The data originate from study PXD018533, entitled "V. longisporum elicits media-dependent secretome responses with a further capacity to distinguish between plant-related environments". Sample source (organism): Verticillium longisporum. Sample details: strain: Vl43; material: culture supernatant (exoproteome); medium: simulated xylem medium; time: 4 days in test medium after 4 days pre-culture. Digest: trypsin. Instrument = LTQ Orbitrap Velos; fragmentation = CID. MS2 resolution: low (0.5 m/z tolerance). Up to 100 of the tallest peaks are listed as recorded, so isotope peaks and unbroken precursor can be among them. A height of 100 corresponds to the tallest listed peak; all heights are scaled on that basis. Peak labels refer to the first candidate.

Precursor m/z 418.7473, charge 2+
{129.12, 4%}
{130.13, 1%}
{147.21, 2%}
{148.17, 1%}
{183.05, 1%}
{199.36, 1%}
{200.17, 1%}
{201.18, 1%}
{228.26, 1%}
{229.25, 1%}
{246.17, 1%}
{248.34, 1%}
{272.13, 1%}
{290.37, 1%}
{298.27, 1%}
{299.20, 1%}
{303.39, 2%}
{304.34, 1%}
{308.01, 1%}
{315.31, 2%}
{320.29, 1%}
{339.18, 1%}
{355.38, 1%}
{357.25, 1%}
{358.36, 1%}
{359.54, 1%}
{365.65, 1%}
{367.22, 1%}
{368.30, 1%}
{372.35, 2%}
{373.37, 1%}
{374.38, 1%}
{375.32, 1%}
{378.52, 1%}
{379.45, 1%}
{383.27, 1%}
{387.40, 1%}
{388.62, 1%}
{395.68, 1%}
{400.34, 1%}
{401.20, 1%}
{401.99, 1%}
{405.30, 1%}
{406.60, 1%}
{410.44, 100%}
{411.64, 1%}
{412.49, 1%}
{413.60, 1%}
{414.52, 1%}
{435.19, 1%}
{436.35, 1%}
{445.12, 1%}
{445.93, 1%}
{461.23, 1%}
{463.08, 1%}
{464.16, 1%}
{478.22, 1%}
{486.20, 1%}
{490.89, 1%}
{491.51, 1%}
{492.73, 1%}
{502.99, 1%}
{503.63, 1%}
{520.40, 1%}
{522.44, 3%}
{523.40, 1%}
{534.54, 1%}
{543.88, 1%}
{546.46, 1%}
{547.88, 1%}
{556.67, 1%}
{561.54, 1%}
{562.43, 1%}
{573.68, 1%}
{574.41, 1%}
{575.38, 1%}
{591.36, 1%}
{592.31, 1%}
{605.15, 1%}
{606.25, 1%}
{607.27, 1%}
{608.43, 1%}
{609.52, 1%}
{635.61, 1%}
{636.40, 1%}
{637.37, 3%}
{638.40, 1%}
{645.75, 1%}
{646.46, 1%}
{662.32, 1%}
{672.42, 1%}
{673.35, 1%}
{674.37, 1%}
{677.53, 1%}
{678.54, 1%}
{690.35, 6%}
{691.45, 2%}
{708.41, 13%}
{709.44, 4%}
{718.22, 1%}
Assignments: 147.21 is y1 +K | 522.44 is y4 +YLV | 637.37 is y5 +D | 708.41 is y6 +A | 129.12 is y1-H2O | 523.40 is y4 isotope | 638.40 is y5 isotope | 709.44 is y6 isotope
Assignment: KADYLVK
Assignment confidence: 99%
Next best: none in contention
PTMs: none
Molecular formula: C39H65N9O11
Monoisotopic mass: 835.4804 Da
Precursor error: -0.4 ppm
Precursor neutral mass: 835.480 Da